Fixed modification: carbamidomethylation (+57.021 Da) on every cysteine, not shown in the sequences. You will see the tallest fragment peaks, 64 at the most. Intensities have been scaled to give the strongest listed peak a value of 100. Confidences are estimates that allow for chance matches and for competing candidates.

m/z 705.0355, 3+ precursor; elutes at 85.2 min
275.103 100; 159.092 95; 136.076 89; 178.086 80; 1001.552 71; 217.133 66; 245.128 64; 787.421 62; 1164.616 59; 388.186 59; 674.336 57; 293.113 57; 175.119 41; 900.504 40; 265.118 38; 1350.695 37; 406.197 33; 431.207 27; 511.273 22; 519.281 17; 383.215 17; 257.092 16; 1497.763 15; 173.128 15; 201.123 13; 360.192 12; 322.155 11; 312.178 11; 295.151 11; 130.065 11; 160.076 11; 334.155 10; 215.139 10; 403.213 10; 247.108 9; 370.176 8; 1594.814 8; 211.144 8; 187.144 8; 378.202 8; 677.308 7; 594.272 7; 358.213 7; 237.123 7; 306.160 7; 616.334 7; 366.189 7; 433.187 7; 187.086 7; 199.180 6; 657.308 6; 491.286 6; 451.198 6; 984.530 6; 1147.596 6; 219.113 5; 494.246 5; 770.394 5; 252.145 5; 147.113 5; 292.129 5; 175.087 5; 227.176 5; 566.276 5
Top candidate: (+42.01)-YSLLPFWYTLLYQAHR
Match confidence: firm, 99%
Close rivals: nothing close
PTMs: acetylation on the N-terminus
Calculated mass: 2112.0833 Da
Precursor error: +0.7 ppm
Intensity explained: 91%
Backbone bonds with an ion: 14 of 15
Source protein: Neutral alpha-glucosidase AB (GANAB, Q14697)
Protein positions: 705-720
Organism: Homo sapiens
Neutral mass: 2112.085 Da
Order not fixed by the main ion series: Y1-S2
Marked peaks:
Y immonium: 136.08
W immonium: 159.09
SL-CO internal: 173.13
y1: 175.12
a1: 178.09
TL-CO internal: 187.14
LL-CO internal: 199.18
SL internal: 201.12
LP internal: 211.14
TL internal: 215.14
PF-CO internal: 217.13
LL internal: 227.18
PF internal: 245.13
a2: 265.12
b2-H2O: 275.10
YQ internal: 292.13
b2: 293.11
y2-NH3: 295.15
FW-CO internal: 306.16
y2: 312.18
FW internal: 334.16
LPF internal: 358.21
y3-NH3: 366.19
a3: 378.20
y3: 383.22
b3-H2O: 388.19
b3: 406.20
PFW internal: 431.21
WYT-H2O internal: 433.19
WYT internal: 451.20
a4: 491.29
y4-NH3: 494.25
y4: 511.27
b4: 519.28
PFWY internal: 594.27
b5: 616.33
y5-NH3: 657.31
y5: 674.34
y6-NH3: 770.39
y6: 787.42
y7: 900.50
y8-NH3: 984.53
y8: 1001.55
y9-NH3: 1147.60
y9: 1164.62
y10: 1350.70
y11: 1497.76
y12: 1594.81

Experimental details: Material from Homo sapiens was analysed. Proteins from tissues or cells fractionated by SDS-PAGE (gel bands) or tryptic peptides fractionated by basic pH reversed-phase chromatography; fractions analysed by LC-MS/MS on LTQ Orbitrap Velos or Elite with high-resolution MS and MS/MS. enzyme=trypsin. The data were collected using HCD fragmentation.